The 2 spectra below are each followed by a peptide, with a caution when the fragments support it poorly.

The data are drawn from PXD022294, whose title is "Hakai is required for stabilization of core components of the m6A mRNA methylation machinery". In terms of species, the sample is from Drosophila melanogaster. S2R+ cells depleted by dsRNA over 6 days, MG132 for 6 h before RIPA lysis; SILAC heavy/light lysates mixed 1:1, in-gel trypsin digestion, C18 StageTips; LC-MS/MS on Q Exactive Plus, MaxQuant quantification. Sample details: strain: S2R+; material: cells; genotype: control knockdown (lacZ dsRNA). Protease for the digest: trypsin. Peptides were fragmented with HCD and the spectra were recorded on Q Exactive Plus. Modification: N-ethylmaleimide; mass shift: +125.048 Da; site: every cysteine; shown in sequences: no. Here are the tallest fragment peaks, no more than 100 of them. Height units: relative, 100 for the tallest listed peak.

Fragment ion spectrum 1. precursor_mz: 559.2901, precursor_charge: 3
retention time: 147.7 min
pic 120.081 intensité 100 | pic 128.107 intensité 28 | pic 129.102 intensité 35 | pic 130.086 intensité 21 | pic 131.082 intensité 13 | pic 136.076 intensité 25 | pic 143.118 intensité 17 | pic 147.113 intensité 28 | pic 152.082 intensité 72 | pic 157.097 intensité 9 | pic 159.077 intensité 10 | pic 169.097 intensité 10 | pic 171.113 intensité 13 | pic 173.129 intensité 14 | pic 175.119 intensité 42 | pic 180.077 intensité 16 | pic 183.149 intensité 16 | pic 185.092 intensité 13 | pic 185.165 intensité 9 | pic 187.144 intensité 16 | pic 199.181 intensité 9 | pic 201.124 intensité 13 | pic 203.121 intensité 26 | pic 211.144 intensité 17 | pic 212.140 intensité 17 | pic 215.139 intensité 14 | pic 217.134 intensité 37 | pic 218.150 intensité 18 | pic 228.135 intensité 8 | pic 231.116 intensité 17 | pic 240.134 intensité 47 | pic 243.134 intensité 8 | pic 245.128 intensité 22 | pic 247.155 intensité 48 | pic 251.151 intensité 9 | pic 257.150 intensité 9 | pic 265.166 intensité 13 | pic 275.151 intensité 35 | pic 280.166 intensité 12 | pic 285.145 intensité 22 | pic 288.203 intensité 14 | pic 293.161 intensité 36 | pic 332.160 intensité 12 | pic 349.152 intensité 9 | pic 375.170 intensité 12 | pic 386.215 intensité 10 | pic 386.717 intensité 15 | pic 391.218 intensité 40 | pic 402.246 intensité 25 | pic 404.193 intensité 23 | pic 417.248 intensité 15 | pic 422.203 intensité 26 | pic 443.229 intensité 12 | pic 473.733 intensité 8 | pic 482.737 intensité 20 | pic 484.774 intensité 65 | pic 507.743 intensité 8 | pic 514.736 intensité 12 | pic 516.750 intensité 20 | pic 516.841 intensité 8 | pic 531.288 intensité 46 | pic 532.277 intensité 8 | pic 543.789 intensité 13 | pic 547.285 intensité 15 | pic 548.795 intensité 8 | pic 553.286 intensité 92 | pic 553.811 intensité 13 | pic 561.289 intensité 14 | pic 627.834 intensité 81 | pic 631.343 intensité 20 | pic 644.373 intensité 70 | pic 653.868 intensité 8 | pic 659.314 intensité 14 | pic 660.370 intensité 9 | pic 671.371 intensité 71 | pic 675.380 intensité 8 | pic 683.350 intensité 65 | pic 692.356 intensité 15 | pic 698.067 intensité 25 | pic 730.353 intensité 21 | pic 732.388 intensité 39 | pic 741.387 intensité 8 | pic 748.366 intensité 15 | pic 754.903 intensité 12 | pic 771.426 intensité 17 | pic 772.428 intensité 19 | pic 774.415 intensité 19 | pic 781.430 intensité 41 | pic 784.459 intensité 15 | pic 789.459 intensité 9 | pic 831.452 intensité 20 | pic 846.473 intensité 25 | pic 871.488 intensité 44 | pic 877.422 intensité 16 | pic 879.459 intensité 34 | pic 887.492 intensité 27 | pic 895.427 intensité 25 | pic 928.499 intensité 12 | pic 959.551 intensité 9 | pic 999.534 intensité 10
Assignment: (+42.01)-HLEPASAFHLELNR [medium]
Assigned peaks: F immonium = 120.081 | internal-AS-CO = 131.082 | a1 = 152.082 | internal-AS = 159.077 | internal-PA = 169.097 | y1 = 175.119 | b1 = 180.077 | internal-LE-CO = 215.139 | internal-LN = 228.135 | internal-LE = 243.134 | internal-HL = 251.151 | a2 = 265.166 | b2-H2O = 275.151 | b2 = 293.161 | y6++ = 391.218 | y3 = 402.246 | b3-H2O = 404.193 | b3 = 422.203 | b9-H2O++ = 507.743 | b9++ = 516.750 | y4 = 531.288 | y9++ = 543.789 | precursor-H2O+++ = 553.286 | y11++ = 627.834 | y5 = 644.373 | b6-H2O = 659.314 | y12-H2O++ = 683.350 | y12++ = 692.356 | b7-H2O = 730.353 | b7 = 748.366 | y6 = 781.430 | b8-H2O = 877.422 | b8 = 895.427 | y7 = 928.499 | y8 = 999.534

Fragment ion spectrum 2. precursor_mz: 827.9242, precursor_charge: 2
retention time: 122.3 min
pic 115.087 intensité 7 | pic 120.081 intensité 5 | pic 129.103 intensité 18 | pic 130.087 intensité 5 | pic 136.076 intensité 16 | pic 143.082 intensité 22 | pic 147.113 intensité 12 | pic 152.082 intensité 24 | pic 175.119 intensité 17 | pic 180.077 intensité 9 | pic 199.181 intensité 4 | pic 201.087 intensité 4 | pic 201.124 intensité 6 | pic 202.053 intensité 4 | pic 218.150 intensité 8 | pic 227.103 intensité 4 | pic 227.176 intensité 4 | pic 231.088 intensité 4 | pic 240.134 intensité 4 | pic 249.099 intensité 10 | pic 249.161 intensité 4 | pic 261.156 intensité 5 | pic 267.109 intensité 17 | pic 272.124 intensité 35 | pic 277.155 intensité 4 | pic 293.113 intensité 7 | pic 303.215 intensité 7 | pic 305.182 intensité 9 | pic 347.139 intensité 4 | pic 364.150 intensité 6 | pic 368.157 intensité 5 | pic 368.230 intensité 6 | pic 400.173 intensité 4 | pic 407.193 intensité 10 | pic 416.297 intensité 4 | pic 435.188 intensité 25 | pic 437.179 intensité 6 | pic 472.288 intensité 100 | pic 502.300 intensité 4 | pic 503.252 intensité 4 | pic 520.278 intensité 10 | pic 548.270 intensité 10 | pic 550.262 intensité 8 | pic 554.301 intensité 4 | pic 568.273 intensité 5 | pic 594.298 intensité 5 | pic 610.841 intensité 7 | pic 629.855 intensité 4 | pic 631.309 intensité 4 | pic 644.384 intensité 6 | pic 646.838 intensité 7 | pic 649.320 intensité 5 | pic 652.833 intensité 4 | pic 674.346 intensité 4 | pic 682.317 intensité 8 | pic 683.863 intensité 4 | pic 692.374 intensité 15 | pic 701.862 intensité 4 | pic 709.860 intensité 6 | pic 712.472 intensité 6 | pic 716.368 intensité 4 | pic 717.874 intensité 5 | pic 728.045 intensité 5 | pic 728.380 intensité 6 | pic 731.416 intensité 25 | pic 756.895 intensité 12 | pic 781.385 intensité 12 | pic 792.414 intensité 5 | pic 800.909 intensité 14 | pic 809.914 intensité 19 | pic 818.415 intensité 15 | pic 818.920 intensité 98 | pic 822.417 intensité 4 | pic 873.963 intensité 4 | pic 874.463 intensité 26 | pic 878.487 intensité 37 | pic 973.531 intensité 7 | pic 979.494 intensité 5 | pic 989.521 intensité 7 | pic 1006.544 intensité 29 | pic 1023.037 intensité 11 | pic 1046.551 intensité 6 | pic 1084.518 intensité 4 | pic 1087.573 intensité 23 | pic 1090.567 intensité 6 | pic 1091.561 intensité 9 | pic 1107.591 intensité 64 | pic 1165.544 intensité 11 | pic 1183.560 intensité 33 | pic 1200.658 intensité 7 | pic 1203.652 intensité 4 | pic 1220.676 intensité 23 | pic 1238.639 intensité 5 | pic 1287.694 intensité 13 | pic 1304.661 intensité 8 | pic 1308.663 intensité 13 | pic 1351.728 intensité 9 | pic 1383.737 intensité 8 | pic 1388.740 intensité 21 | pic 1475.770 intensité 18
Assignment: (+42.01)-HSTSINVSLSDPVTR [medium]
Assigned peaks: a1 = 152.082 | y1 = 175.119 | b1 = 180.077 | b2-H2O = 249.099 | b2 = 267.109 | b3 = 368.157 | b4-H2O = 437.179 | y4 = 472.288 | b5-H2O = 550.262 | b5 = 568.273 | y6 = 674.346 | b6 = 682.317 | b7 = 781.385 | precursor-H2O++ = 818.920 | y8 = 874.463 | y9 = 973.531 | y10 = 1087.573 | b11-H2O = 1165.544 | b11 = 1183.560 | y11 = 1200.658 | y12 = 1287.694 | y13 = 1388.740 | y14 = 1475.770
Another precursor seems to contribute: AAEYLTQFSNNLRK, 2+, precursor 827.93. Ions: b2 = 143.082 | y1 = 147.113 | b3 = 272.124 | y2 = 303.215 | y3 = 416.297 | b4 = 435.188 | b5 = 548.270 | y5 = 644.384 | b6 = 649.320 | y6 = 731.416 | y7 = 878.487 | y8 = 1006.544 | y9 = 1107.591 | y10 = 1220.676 | y11 = 1383.737